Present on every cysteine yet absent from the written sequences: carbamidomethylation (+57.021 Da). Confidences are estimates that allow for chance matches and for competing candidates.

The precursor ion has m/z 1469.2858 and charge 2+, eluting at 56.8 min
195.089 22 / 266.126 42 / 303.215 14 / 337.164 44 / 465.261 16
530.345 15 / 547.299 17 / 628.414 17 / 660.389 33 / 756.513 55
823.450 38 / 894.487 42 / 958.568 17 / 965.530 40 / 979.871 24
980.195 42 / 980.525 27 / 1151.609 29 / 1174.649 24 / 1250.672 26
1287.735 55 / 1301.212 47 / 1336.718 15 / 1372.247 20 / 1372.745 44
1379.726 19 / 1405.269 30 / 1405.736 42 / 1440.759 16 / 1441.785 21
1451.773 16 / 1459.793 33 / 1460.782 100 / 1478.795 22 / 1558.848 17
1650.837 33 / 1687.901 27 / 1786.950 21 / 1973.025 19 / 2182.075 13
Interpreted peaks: {"b2": 195.089, "b3": 266.126, "y2": 303.215, "b4": 337.164, "y4": 530.345, "b6": 547.299, "b7": 660.389, "y6": 756.513, "b8": 823.450, "b9": 894.487, "y8": 958.568, "b10": 965.530, "b11": 1151.609, "y10": 1174.649, "b12": 1250.672, "y11": 1287.735, "y23^2": 1301.212, "y24^2": 1336.718, "y25^2": 1372.247, "y25^2 M+1": 1372.745, "b13": 1379.726, "y26^2": 1440.759, "y13-H2O": 1441.785, "y13": 1459.793, "precursor-NH3^2": 1460.782, "b14": 1478.795, "y14": 1558.848, "b16": 1650.837, "y15": 1687.901, "y16": 1786.950, "y17": 1973.025, "b21": 2182.075}
What it could be:
1. GHAAPILYAAWVEVGDISESDLLNLRK, 99%
Modifications: none
Mass error: +5.9 ppm
Matched intensity: 82%
Bonds covered: 19 of 26

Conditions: The sample derives from Homo sapiens. The proteins underwent trypsin digestion. The fragments were produced by HCD.